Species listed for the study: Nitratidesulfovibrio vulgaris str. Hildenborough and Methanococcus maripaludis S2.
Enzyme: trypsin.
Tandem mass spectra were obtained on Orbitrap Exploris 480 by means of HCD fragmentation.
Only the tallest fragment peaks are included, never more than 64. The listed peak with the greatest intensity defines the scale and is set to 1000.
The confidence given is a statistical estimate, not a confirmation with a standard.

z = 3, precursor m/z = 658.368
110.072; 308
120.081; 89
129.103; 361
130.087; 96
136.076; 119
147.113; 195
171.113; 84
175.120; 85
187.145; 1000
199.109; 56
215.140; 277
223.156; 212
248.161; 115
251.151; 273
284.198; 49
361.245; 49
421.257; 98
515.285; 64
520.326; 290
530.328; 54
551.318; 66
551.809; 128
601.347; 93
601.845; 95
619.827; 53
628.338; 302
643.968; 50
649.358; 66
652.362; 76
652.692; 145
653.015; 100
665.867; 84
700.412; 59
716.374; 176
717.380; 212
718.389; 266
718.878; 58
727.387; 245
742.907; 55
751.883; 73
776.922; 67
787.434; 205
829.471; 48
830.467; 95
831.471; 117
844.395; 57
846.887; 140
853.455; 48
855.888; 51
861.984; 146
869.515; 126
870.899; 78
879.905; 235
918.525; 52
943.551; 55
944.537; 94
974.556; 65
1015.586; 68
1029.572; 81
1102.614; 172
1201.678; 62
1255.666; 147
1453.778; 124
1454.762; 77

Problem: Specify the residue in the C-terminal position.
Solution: Arginine, R.

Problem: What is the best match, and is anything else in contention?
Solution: HLGLVPTPENKQELLER (prob. 0.99)

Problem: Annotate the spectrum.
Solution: H immonium = 110.072 | internal LG = 171.113 | y1+ = 175.120 | internal PT = 199.109 | a2+ = 223.156 | b2+ = 251.151 | internal LGL = 284.198 | b4+ = 421.257 | y8++ = 515.285 | b5+ = 520.326 | y4+ = 530.328 | y10-NH3++ = 619.827 | y10++ = 628.338 | b12-NH3++ = 649.358 | parent-H2O+++ = 652.362 | parent-NH3+++ = 652.692 | b7-H2O+ = 700.412 | y12-H2O++ = 718.389 | y12-NH3++ = 718.878 | y12++ = 727.387 | y13++ = 776.922 | y6+ = 787.434 | y15-NH3++ = 853.455 | y15++ = 861.984 | y16++ = 918.525 | y8+ = 1029.572 | y10+ = 1255.666 | y12+ = 1453.778